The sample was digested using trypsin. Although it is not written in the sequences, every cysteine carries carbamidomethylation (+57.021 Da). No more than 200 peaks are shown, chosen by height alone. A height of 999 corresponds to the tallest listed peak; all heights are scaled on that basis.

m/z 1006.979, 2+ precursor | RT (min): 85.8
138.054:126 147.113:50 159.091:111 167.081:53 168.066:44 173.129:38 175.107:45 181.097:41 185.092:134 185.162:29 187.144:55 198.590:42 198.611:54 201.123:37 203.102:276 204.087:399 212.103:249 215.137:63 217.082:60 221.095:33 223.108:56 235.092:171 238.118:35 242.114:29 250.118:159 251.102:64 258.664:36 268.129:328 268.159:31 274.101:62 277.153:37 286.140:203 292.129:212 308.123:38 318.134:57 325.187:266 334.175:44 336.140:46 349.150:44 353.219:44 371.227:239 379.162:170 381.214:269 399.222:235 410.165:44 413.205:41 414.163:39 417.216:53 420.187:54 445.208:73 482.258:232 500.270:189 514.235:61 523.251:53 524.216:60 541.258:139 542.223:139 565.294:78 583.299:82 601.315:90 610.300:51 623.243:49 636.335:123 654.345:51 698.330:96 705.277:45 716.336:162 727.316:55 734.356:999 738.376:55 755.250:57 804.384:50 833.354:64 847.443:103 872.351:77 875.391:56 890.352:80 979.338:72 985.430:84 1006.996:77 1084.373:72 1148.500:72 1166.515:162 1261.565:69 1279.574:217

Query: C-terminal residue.
D (aspartate).

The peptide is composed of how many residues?
The peptide is 17 residues long.

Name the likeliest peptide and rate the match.
- YSYQYQGYLIPSTITTD, high, 99%

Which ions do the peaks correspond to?
y2-H2O = 217.082; a2 = 223.108; y2 = 235.092; b2 = 251.102; internal-PST-H2O = 268.129; internal-PST = 286.140; y3-H2O = 318.134; internal-GYL = 334.175; y3 = 336.140; internal-YQG = 349.150; internal-SYQ = 379.162; internal-IPST = 399.222; b3 = 414.163; internal-QYQ = 420.187; internal-PSTIT = 500.270; b4-H2O = 524.216; b4 = 542.223; internal-PSTITT = 601.315; b5 = 705.277; y7-H2O = 716.336; y7 = 734.356; b6 = 833.354; y8 = 847.443; b7-H2O = 872.351; b7 = 890.352; b9-H2O = 1148.500; b9 = 1166.515

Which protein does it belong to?
Peptidase A1 domain-containing protein (SMACR_07843, A0A8S8ZLD4), residues 359 to 375.

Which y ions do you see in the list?
y2, y3, y7 and y8.

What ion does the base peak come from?
The peak at m/z 734.356 is assigned to y7, which represents the last 7 residues (PSTITTD), charge 1+.

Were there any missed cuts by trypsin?
None present.